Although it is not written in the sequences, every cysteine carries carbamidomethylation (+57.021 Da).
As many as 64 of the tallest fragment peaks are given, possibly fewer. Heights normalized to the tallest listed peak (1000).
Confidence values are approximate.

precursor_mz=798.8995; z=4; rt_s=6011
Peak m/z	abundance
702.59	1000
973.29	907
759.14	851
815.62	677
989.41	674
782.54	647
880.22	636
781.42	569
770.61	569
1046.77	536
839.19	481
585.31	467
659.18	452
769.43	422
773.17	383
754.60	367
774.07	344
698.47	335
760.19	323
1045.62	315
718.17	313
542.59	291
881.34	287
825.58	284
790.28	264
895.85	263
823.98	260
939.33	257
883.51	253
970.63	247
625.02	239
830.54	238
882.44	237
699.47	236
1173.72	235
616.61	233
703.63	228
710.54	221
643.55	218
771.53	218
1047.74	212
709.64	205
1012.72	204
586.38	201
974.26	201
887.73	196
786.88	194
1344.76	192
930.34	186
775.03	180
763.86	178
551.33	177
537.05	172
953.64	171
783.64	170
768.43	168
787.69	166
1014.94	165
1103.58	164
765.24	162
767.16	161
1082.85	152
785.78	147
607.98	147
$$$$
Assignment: NNGGGHLNHSLFWELLSPNSEEKGTVVEK [90%]
Mods: none; Molecular formula: C140H214N40O46; Backbone bonds with an ion: 8 of 28; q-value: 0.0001; Source protein: Superoxide dismutase [Mn/Fe] 1 (sodA, P0A0J1)
Marked peaks: 537.05 -> b6, 551.33 -> b11²⁺, 625.02 -> b12²⁺, 698.47 -> y18³⁺, 702.59 -> y13²⁺, 718.17 -> b13²⁺, 759.14 -> y14²⁺, 782.54 -> b14²⁺, 815.62 -> y15²⁺, 839.19 -> b15²⁺, 880.22 -> y16²⁺, 895.85 -> b16²⁺, 939.33 -> b17²⁺, 973.29 -> y17²⁺ or b27³⁺, 1046.77 -> y18²⁺

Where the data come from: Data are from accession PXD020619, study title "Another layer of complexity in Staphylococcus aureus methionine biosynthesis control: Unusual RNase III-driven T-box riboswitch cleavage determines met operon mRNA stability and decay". The sample material stems from Staphylococcus aureus subsp. aureus str. Newman. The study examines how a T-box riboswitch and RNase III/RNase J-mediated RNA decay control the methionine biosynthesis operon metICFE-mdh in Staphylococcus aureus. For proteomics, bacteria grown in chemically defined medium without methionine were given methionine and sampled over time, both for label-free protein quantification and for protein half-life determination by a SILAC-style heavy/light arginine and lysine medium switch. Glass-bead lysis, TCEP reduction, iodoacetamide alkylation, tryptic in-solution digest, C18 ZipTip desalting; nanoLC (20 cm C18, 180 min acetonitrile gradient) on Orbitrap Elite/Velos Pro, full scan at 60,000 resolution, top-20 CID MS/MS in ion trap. Digestion of the proteins employed trypsin. Fragmented using CID. Fragment tolerance: 0.5 m/z.